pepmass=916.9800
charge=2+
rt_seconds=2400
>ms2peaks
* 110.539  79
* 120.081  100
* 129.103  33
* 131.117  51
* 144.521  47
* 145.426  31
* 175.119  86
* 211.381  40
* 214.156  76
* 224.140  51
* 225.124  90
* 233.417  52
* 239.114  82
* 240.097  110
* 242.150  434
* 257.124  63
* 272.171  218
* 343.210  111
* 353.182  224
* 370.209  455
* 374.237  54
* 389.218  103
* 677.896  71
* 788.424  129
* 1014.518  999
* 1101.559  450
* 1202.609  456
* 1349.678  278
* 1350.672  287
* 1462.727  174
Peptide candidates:
- IQQLFTSPESSVTAAPR as its M+1 isotope, probability 0.90
PTMs: none
Elemental formula: C80H130N22O27
Calculated mass: 1830.9476 Da
Explained intensity: 88%
Protein: Protein FAM3A (FAM3A, P98173)
Protein's organism: Homo sapiens
Neutral mass: 1831.945 Da (M+1 peak)
Residues the ladder does not order: I1-Q2, P8-E9, S10-A14
Identified fragments: y1 (175.119), y2 (272.171), y3 (343.210), y8 (788.424), y10 (1014.518), y11 (1101.559), y12 (1202.609), y13 (1349.678), y14 (1462.727), b2 (242.150), b3 (370.209), b2-H2O (224.140), b2-NH3 (225.124), b3-NH3 (353.182), a2 (214.156), internal-QQ (257.124), internal-QLF (389.218), Imm-F (120.081), y13 isotope (1350.672)

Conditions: Taxonomy: Homo sapiens. Digestion: trypsin. Frag. method: HCD.